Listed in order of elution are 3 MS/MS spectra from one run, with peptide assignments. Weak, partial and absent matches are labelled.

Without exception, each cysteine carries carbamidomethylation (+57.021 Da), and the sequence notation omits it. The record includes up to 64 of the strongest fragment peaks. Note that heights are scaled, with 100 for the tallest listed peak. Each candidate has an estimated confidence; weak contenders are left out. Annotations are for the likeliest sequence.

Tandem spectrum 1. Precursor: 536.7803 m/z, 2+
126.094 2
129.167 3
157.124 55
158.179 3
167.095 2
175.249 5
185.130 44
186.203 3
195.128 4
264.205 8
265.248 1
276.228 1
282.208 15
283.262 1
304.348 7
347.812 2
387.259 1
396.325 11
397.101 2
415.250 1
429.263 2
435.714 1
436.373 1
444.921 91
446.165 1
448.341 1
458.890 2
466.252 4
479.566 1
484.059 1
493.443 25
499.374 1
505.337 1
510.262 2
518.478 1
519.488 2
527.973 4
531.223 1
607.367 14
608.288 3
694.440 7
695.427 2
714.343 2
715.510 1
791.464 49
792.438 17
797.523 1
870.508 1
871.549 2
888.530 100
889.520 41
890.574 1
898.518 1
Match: SPPPSPPTHR
Est. probability: 60%
Also possible: none of these - 40%

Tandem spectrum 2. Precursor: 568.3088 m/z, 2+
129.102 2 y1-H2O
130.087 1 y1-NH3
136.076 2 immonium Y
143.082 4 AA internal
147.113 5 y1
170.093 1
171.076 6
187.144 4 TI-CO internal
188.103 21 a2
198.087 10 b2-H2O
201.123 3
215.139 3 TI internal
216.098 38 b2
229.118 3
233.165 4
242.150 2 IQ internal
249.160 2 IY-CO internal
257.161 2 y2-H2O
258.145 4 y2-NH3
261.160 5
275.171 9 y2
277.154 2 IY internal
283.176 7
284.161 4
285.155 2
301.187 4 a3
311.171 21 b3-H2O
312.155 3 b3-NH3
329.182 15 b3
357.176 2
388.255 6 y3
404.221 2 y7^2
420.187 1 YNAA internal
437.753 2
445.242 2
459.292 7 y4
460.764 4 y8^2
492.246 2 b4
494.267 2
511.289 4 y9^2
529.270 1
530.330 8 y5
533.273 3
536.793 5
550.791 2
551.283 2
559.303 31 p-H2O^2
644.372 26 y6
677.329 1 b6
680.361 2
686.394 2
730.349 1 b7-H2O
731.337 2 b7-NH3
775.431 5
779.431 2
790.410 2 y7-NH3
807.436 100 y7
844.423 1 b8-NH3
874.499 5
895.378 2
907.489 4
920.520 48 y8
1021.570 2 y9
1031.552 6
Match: NTIYNAAIQK
Est. probability: 99%
Also possible: -
Bond coverage: 9 of 9 | Order taken from the database: none

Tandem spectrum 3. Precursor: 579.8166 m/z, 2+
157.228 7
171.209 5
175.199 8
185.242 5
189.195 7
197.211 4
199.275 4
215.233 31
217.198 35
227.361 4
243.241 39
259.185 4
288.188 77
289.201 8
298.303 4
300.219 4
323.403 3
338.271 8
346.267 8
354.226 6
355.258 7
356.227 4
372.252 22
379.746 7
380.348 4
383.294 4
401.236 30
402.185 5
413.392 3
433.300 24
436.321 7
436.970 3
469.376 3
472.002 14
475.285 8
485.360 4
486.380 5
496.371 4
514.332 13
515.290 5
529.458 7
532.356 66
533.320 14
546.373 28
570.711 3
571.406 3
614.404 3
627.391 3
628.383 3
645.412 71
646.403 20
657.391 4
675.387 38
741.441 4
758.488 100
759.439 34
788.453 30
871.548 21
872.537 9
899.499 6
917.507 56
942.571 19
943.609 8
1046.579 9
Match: TDAILLGHYR
Est. probability: 60%
Also possible: none of these - 40%

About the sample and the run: Sample details: run type: standard. Precursors were fragmented using HCD. No biological sample was used; the peptides were synthesised.